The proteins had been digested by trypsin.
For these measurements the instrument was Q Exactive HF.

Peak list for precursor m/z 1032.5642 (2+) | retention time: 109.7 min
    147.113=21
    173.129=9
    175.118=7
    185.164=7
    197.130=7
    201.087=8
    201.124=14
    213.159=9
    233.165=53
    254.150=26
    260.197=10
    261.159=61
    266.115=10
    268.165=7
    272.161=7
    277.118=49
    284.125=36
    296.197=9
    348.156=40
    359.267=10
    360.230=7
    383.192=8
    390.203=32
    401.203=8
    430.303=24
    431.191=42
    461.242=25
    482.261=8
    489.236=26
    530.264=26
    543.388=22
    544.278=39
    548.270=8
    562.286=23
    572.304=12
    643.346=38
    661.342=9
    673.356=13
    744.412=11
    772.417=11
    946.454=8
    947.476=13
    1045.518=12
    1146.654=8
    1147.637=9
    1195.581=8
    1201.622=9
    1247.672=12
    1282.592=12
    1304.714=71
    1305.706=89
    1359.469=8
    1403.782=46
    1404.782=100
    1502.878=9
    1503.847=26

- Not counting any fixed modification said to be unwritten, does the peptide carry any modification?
  Nope.

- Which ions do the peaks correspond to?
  [(147.113, "y1"), (260.197, "y2"), (359.267, "y3"), (430.303, "y4"), (543.388, "y5"), (1146.654, "y10"), (1304.714, "y12"), (1403.782, "y13"), (261.159, "b2"), (390.203, "b3"), (461.242, "b4"), (562.286, "b5"), (544.278, "b5-H2O"), (643.346, "b6-H2O"), (233.165, "a2"), (173.129, "int TV-CO"), (185.164, "int VI-CO"), (201.087, "int EA"), (201.124, "int TV"), (213.159, "int VI"), (254.150, "int ATV-H2O"), (272.161, "int ATV"), (277.118, "int FE"), (348.156, "int FEA"), (401.203, "int EATV"), (489.236, "int DPIY"), (673.356, "int PIYDLA"), (1305.706, "y12 iso1")]

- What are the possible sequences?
  - IFEATVVGTDPIYDLAVIK (99%)

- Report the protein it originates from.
  PDZ domain-containing protein (F6W70_05680, A0AAD3ZZU9, Microbacterium maritypicum), residues 274 to 292 (not unique: other genes encoding it, 3).

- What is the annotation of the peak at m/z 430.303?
  It is y4 at m/z 430.303: the last 4 residues (AVIK), charge 1+.

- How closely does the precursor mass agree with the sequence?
  The theoretical value, m/z 1032.5668, yields a relative error of -2.5 ppm.